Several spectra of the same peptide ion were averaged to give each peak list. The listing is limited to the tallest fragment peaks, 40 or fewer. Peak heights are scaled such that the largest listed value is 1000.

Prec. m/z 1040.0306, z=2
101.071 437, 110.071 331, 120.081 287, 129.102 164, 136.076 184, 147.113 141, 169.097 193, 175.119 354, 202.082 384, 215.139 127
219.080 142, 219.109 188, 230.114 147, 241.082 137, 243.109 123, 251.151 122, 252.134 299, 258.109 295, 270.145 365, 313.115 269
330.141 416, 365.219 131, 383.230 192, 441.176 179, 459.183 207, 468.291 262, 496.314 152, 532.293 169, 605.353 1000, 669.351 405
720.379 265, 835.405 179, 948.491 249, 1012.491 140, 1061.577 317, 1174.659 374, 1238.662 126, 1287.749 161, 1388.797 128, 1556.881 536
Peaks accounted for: y1 (175.119) | y4 (532.293) | y5 (669.351) | y8 (1012.491) | y10 (1238.662) | b2 (202.082) | b3 (330.141) | b4 (459.183) | y4-64 (468.291) | y5-64 (605.353) | y6-64 (720.379) | y7-64 (835.405) | y8-64 (948.491) | y9-64 (1061.577) | y10-64 (1174.659) | y11-64 (1287.749) | y12-64 (1388.797) | y14-64 (1556.881) | b3-17 (313.115) | b4-18 (441.176) | internal-PAT-18 (252.134) | internal-PAT (270.145) | internal-PATI (383.230) | internal-PATIL (496.314) | imm Q (101.071) | imm H (110.071)
Putative peptide: SNQEPATILLIDDHPM[+15.9949]LR, probability 90%
PTMs: oxidation on M16; Calculated mass: 2078.0466 Da; Cleavages seen: 8 of 17; Source protein: Nitrate/nitrite response regulator protein NarL (narL, P0AF28); Protein's organism: Escherichia coli

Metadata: Sample source (organism): Escherichia coli. Frag. method: HCD.